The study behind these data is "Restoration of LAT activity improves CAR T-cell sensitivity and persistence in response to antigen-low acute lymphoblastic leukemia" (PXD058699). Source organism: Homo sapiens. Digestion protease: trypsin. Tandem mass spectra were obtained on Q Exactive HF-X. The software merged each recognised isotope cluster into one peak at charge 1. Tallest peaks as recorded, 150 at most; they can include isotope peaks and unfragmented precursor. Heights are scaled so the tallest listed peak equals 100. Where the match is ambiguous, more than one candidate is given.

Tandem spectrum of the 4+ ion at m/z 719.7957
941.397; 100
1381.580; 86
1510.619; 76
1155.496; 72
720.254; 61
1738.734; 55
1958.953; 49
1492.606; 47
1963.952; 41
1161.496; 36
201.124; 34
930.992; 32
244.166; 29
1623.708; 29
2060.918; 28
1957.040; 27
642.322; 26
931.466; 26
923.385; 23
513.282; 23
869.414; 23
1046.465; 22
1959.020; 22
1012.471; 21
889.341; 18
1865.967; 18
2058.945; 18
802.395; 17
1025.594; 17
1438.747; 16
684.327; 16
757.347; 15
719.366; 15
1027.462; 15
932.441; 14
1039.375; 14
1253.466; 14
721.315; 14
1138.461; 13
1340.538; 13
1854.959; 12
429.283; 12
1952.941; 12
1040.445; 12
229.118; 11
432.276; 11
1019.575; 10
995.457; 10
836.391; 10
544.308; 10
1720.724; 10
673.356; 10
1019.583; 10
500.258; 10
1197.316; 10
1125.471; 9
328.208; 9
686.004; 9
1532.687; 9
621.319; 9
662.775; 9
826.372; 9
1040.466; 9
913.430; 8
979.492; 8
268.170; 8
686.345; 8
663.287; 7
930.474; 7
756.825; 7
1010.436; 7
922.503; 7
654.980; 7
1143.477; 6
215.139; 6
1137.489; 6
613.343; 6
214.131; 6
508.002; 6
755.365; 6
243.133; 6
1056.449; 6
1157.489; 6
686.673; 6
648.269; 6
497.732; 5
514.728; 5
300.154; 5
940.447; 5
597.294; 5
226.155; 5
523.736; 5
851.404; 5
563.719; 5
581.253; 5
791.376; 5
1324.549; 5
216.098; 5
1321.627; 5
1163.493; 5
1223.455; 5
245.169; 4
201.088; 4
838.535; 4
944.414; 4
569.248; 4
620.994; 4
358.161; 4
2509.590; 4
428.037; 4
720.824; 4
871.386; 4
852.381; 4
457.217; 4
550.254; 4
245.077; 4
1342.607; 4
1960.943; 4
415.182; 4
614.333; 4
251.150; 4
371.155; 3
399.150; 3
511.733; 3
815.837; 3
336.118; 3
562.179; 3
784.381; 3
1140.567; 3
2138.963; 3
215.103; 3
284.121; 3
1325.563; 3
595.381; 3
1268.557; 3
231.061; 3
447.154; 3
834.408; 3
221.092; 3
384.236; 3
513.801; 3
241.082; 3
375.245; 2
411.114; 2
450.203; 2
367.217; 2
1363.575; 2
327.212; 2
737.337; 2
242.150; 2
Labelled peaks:
| m/z | ion |
|---|---|
| 244.17 | y2 +PK |
| 429.28 | y4 +GK |
| 544.31 | y5 +D |
| 673.36 | y6 +E |
| 802.40 | y7 +E |
| 1046.47 | y9 +DE |
| 523.74 | y9^2+ |
| 1161.50 | y10 +D |
| 581.25 | y10^2+ |
| 1324.55 | y11 +Y |
| 662.78 | y11^2+ |
| 1381.58 | y12 +G |
| 1510.62 | y13 +E |
| 1623.71 | y14 +I |
| 1738.73 | y15 +D |
| 214.13 | b2 +GR |
| 327.21 | b3 +L |
| 384.24 | b4 +G |
| 513.28 | b5 +E |
| 642.32 | b6 +E |
| 757.35 | b7 +D |
| 1039.38 | b9 +S(+79.97)D |
| 1253.47 | b11 +VD |
| 226.16 | y2-H2O |
| 784.38 | y7-H2O |
| 913.43 | y8-H2O |
| 457.22 | y8-H2O^2+ |
| 514.73 | y9-H2O^2+ |
| 1143.48 | y10-H2O |
| 1363.58 | y12-H2O |
| 1492.61 | y13-H2O |
| 1720.72 | y15-H2O |
| 826.37 | b8-H3PO4 |
| 941.40 | b9-H3PO4 |
| 1040.47 | b10-H3PO4 |
| 1155.50 | b11-H3PO4 |
| 201.12 | int. DI-CO |
| 215.10 | int. DV |
| 215.14 | int. IE-CO |
| 221.09 | int. GY |
| 229.12 | int. DI |
| 231.06 | int. DD |
| 243.13 | int. IE |
| 245.08 | int. ED |
| 300.15 | int. LGE |
| 336.12 | int. GYD |
| 358.16 | int. DIE |
| 415.18 | int. DIEG |
| 245.17 | y2 iso1 |
| 1325.56 | y11 iso1 |
Leading candidate: GRLGEEDS(+79.97)DVDIEGYDDEEEDGKPK - 0.99
Mods: phosphorylation on S8
Chemical formula: C114H175N30O55P
Error: -0.7 ppm
Intensity explained: 48%
Backbone bonds with an ion: 19 of 24
Neutral mass: 2875.154 Da
Order not fixed by the main ion series: G1-R2, S8-D9, D17-E18, G22-K23, P24-K25